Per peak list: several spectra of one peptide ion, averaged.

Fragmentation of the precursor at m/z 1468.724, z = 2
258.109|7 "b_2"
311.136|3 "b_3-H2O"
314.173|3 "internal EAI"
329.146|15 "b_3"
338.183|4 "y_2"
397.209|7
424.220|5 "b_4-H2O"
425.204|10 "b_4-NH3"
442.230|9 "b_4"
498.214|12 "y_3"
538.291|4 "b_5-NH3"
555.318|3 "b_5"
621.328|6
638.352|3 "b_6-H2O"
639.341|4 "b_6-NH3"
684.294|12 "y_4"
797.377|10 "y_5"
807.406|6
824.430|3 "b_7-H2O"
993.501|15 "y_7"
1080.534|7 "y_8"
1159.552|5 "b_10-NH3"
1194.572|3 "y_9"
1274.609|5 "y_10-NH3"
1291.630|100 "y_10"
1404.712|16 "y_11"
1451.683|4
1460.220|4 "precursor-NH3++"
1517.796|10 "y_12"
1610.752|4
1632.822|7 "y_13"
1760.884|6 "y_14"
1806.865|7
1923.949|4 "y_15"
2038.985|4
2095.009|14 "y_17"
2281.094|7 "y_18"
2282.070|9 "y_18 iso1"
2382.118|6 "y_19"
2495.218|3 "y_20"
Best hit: QEAILTWGNYQDLLPNSPVLWC(cam)YR (confident, 99%)
Modified residues: carbamidomethylation on C22
Molecular formula: C135H198N34O38S
Matched intensity: 90%
Backbone bonds with an ion: 19 of 23
Source protein: Trehalose-6-phosphate hydrolase (treC, P28904)
Protein positions: 468-491
Organism: Escherichia coli

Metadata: The sample is from Escherichia coli. Acquired with HCD fragmentation.